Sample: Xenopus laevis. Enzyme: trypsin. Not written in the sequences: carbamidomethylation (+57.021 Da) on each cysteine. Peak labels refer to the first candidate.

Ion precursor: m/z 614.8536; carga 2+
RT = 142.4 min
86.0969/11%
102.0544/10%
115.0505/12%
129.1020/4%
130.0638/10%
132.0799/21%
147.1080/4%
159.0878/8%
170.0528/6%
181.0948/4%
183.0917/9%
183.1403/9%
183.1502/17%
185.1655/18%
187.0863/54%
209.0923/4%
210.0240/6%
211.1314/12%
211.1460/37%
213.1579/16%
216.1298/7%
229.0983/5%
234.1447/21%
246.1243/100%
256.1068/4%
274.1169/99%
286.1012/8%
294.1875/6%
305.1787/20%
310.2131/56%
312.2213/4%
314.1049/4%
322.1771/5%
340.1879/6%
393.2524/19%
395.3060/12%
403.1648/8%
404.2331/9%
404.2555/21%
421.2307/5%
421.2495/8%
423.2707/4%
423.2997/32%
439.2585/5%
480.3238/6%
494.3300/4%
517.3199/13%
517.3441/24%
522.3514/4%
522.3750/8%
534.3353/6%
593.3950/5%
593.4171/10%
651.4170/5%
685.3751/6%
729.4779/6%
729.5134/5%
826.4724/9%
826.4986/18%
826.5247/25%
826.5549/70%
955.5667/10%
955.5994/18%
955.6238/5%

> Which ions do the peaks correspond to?
m/z 86.10: imm L/I
m/z 102.05: imm E
m/z 129.10: y1-H2O
m/z 147.11: y1
m/z 159.09: imm W
m/z 216.13: y2-H2O
m/z 234.14: y2
m/z 246.12: a2
m/z 256.11: b2-H2O
m/z 274.12: b2
m/z 305.18: y3
m/z 310.21: int(PLV)
m/z 312.22: int(VIV)
m/z 322.18: int(EPL-H2O)
m/z 340.19: int(EPL)
m/z 403.16: b3
m/z 404.26: y4
m/z 423.30: int(PLVI)
m/z 439.26: int(EPLV)
m/z 517.34: y5
m/z 593.40: int(PLVIVA)
m/z 729.48: y7
m/z 826.52: y8
m/z 955.57: y9

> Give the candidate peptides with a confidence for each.
SWEPLVIVASK
Certainty: 0.99

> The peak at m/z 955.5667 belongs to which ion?
Assignment for m/z 955.5667: y9, i.e. the last 9 residues (EPLVIVASK), charge 1+.